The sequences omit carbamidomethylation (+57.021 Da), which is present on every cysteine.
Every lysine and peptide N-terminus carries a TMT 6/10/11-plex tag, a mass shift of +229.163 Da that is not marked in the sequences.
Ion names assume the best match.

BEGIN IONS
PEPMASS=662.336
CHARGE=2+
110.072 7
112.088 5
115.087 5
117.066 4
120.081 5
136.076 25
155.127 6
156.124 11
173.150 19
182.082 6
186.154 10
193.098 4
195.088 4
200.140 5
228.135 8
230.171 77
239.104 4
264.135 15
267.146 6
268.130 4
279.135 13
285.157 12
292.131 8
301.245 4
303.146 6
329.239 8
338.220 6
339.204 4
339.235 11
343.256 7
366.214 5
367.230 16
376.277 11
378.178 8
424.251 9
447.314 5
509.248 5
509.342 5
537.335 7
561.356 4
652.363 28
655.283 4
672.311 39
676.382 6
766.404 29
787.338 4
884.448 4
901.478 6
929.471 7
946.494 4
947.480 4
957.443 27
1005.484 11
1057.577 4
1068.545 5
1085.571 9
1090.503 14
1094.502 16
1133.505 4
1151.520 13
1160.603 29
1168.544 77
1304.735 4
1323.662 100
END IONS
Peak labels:
| m/z | ion |
|---|---|
| 110.072 | Imm-H |
| 112.088 | Imm-R-NH3 |
| 136.076 | Imm-Y |
| 182.082 | y1 |
| 230.171 | whole tag |
| 239.104 | y2 |
| 339.235 | a1 |
| 367.230 | b1 |
| 378.178 | y3-NH3 |
| 424.251 | b2 |
| 509.342 | a3 |
| 537.335 | b3 |
| 652.363 | b4 |
| 655.283 | y5-NH3 |
| 672.311 | y5 |
| 766.404 | b5 |
| 787.338 | y6 |
| 901.478 | a6 |
| 929.471 | b6 |
| 957.443 | y8 |
| 1057.577 | a7 |
| 1068.545 | b7-NH3 |
| 1085.571 | b7 |
| 1323.662 | precursor |
ID: HGLDNYRGY, probability 99%
Modified residues: only the fixed ones
Explained intensity: 53%
Cleavages seen: 8 of 8
Protein: Lysozyme C (LYZ, P00698)
Organism: Gallus gallus
Neutral mass: 1322.657 Da
Cleavage: one end was not made by the enzyme
Order not fixed by the main ion series: none

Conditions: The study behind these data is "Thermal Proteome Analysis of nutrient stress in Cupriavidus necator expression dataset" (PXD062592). The sample analysed here came from Cupriavidus necator H16. Sample conditions: strain: H16; material: cells. Peptides were produced with trypsin as the protease. Data acquired on Q Exactive. Processing: isotope clusters collapsed and converted to charge 1; other peaks left as measured.